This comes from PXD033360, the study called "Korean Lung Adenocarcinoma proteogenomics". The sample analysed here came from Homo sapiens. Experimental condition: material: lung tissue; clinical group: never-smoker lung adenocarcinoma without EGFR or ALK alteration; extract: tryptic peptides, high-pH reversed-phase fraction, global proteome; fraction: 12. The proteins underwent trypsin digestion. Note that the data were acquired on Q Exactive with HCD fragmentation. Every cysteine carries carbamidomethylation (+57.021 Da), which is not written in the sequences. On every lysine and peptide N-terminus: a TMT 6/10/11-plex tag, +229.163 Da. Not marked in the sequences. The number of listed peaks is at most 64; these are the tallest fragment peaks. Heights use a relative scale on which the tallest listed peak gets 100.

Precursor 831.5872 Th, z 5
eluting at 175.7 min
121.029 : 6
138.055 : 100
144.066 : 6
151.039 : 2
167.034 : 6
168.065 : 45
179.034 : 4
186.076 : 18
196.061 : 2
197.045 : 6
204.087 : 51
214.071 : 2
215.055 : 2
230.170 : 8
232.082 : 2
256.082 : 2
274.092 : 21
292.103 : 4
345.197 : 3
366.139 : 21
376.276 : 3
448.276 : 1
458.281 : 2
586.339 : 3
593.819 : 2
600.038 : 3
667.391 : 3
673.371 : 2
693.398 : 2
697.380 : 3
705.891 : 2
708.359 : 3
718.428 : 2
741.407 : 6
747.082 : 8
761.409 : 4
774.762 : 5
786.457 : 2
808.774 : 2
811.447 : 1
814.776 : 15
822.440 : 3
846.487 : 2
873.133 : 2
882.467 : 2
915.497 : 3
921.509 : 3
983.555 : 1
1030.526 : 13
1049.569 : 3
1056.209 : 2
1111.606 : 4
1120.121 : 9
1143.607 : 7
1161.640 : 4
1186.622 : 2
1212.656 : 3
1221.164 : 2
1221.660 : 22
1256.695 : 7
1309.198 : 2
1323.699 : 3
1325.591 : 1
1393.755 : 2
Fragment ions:
138.055 HexNAc fragment
144.066 HexNAc fragment
168.065 HexNAc-2H2O
186.076 HexNAc-H2O
204.087 HexNAc
230.170 intact tag
274.092 NeuAc-H2O
292.103 NeuAc
345.197 b1
366.139 HexHexNAc
376.276 y1
458.281 b2
586.339 b3
673.371 b4
697.380 b10^2+
718.428 y4
747.082 Y0^3+
761.409 b11^2+
786.457 b5
814.776 Y1^3+
846.487 y5
915.497 b6
983.555 y6
1030.526 b7
1120.121 Y0^2+
1143.607 b8
1221.660 Y1^2+
1256.695 b9
1393.755 b10
Assignment: DLQSLEDILHQVEN[Glycan:HexNAc4Hex5NeuAc1]K via the M+1 peak
Match confidence: 0.90
Mods: an N-glycan of composition HexNAc4Hex5NeuAc1 on N14
Elemental formula: C165[13C]8H284N28[15N]2O85
Explained intensity: 80%
Bonds covered: 12 of 14
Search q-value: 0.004
Organism: Homo sapiens
Measured neutral mass: 4152.900 Da (M+1 peak)
Order taken from the database: V12-N14